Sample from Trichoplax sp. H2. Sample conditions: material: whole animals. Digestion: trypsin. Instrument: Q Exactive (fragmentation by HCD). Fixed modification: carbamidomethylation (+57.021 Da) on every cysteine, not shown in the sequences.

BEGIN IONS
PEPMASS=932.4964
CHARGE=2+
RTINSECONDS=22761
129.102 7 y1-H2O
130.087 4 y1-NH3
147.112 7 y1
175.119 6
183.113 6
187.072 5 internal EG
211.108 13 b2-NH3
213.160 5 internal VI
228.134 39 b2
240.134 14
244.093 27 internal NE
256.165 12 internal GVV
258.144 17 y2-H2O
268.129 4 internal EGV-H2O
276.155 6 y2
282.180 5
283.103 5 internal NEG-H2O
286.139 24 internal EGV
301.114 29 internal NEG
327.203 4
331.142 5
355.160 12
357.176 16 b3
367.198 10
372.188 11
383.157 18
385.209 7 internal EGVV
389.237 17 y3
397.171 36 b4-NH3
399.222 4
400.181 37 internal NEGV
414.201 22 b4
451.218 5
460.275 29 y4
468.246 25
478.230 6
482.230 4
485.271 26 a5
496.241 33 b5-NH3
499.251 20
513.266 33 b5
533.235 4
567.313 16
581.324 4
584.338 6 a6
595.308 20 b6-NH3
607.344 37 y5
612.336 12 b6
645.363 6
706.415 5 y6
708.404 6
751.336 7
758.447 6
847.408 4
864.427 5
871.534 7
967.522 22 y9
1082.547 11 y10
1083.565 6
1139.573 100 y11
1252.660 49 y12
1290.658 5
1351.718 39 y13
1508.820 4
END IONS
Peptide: LNEGVVIGDGGFVFALEK (99%)
PTMs: none; Theoretical neutral mass: 1862.9778 Da; Precursor error: +0.2 ppm; Bond coverage: 14 of 17; Observed mass: 1862.978 Da; Residues whose order the peaks leave open: L1-N2, G10-F12